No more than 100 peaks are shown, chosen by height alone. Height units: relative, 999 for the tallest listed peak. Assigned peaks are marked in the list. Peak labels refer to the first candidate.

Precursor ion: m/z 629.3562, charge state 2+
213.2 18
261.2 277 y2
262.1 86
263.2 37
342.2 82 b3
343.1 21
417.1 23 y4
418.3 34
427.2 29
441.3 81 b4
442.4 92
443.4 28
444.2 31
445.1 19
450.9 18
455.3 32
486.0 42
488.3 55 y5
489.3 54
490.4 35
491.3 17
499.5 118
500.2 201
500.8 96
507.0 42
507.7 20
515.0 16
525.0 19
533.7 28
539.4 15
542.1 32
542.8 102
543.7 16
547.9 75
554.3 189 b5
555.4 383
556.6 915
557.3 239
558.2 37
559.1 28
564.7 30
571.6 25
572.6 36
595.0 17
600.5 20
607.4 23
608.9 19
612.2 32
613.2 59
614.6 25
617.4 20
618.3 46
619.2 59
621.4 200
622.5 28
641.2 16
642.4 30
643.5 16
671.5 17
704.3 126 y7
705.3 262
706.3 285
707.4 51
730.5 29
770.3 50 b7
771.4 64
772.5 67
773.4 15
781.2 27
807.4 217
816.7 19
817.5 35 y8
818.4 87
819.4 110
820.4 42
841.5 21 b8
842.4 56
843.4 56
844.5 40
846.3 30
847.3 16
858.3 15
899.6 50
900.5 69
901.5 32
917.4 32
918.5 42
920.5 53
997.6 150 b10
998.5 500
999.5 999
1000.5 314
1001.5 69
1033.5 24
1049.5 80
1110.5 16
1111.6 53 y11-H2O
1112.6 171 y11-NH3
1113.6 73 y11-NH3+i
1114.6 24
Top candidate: KNVVISEAGVLE
Chance of being right: 99%
Alternative assignments: none in contention
Chemical formula: C55H96N14O19
Monoisotopic mass: 1256.6976 Da
Precursor error: +0.2 ppm
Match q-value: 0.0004
From protein: Peptidyl-prolyl cis-trans isomerase (KP509_32G051100, A0A8T2QUS7)
Protein positions: 251-262
Species: Ceratopteris richardii
Order not fixed by the main ion series: K1-V3, S6-E7, G9-V10, L11-E12

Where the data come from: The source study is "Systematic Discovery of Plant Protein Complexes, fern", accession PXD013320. organism=Ceratopteris richardii. Sample conditions: run type: fraction series; material: frond extract; extract: native extract, size exclusion chromatography. The proteins underwent trypsin digestion. The spectra were recorded on Orbitrap Fusion. Fragment tolerance: 0.5 m/z.